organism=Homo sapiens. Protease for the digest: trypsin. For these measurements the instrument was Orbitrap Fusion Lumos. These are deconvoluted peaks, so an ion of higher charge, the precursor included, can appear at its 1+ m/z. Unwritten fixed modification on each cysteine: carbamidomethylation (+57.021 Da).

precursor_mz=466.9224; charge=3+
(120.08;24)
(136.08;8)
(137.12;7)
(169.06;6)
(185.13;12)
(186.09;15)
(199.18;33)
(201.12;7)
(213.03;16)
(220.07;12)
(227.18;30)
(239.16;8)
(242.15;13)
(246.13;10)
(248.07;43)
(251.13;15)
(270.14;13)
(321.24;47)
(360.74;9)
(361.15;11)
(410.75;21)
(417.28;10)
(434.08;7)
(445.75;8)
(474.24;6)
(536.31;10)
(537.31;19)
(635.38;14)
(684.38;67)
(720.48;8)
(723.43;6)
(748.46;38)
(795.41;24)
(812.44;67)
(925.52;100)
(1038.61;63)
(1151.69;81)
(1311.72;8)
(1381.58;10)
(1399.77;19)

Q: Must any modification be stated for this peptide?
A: Yes, the peptide is modified: a heavy SILAC label on K10 and a heavy SILAC label on R11.

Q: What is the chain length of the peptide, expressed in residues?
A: 11 residues.

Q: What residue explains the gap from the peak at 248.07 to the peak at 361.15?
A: That is a gap of 113.08, so it matches leucine or isoleucine (L/I) (residue mass 113.08).

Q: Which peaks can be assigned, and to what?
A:
185.13,y1 +R[+10.0083]
321.24,y2 +K[+8.0142]
537.31,y4 +TD
684.38,y5 +F
812.44,y6 +Q
925.52,y7 +L
1038.61,y8 +L
1151.69,y9 +L
1311.72,y10 +C
248.07,b2 +SC
361.15,b3 +L
474.24,b4 +L
795.41,y6-NH3
220.07,a2
199.18,int LL-CO
227.18,int LL
242.15,int LQ
120.08,imm(F)

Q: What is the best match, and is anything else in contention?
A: SCLLLQFTDK[+8.0142]R[+10.0083]
Match confidence: 0.99
Alternative assignments: none in contention

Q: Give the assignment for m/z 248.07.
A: The ion b2 gives the peak at m/z 248.07; it corresponds to the first 2 residues (SC), charge 1+.

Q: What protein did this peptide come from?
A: Ras-related protein Rab-2A (RAB2A, P61019), residues 20 to 30; it is shared, with other genes numbering 1.

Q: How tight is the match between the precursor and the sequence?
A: Taking 466.9225 as the calculated m/z, the error equals -0.2 ppm.

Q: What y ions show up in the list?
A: y1, y2, y4, y5, y6, y7, y8, y9 and y10.